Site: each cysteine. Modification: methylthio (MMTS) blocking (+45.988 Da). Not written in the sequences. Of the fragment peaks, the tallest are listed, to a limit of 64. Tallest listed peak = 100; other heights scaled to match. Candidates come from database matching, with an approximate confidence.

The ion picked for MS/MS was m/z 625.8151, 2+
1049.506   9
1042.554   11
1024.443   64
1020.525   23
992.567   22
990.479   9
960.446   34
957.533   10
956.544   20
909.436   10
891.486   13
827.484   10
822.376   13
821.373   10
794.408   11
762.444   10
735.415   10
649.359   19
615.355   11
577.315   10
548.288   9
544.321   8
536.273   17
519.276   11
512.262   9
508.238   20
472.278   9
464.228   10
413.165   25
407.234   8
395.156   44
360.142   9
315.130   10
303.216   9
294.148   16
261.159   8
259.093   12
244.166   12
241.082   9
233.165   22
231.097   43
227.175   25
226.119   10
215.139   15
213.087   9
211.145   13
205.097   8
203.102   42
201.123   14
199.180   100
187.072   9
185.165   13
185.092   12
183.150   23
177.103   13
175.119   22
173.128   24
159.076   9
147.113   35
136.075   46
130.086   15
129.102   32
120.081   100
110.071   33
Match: TEEELLEIM(ox)K, probability 99%
PTMs: oxidation on M9; Molecular formula: C53H91N11O21S; Bond coverage: 8 of 9; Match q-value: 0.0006; Taxon: Rattus norvegicus; Measured neutral mass: 1249.616 Da; Order not fixed by the main ion series: T1-E2
Annotated peaks:
147.113	y1
294.148	y2
407.234	y3
536.273	y4
649.359	y5
762.444	y6
891.486	y7
1020.525	y8
231.097	b2
360.142	b3
129.102	y1-H2O
130.086	y1-NH3
472.278	y4-CH4SO
827.484	y7-CH4SO
213.087	b2-H2O
203.102	a2

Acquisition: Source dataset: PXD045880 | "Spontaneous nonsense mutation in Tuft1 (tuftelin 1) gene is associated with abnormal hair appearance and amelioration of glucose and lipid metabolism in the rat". The sample was obtained from Rattus norvegicus. The sample: strain: BXH6 recombinant inbred; material: liver; genotype: Tuft1 nonsense mutant. The digestion used trypsin. Fragment spectra were generated by HCD and measured on Orbitrap Exploris 480.